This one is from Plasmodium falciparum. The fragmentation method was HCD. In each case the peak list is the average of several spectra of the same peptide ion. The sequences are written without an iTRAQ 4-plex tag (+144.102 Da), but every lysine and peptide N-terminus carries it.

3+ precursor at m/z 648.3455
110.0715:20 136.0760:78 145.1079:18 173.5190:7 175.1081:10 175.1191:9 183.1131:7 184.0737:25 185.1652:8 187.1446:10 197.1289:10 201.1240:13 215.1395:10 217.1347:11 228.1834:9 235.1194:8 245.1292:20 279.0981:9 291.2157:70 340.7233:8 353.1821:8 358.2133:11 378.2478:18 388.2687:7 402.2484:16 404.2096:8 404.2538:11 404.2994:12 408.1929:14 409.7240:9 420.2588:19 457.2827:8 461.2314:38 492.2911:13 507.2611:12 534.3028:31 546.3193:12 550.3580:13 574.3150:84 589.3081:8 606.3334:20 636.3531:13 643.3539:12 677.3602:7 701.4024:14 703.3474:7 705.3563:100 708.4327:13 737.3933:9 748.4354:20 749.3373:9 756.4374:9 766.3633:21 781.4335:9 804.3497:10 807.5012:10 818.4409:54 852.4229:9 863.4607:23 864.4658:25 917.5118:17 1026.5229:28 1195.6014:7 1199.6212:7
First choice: GAMGIMLVYDITNEK - almost certain, 99%
Mods: only the fixed ones
Monoisotopic mass: 1942.0147 Da
Order taken from the database: G1-M3, I11-T12
Assigned peaks: b6 = 705.3563, b5 = 574.3150, imm Y = 136.0760, y1 = 291.2157, b7 = 818.4409, b4 = 461.2314, y3 = 534.3028, y7 = 1026.5229, y6 iso1 = 864.4658, y6 = 863.4607, int. IM = 245.1292, y5 = 748.4354, y2 = 420.2588, cleaved tag = 145.1079, b8 = 917.5118, y2-H2O = 402.2484, a5 = 546.3193, int. MLVY = 507.2611, int. IML = 358.2133, int. IM-CO = 217.1347, int. IT = 215.1395, int. IT-CO = 187.1446, int. IT-H2O = 197.1289, int. YD = 279.0981, b3 = 404.2096, int. IMLV = 457.2827, a6 = 677.3602, b10 = 1195.6014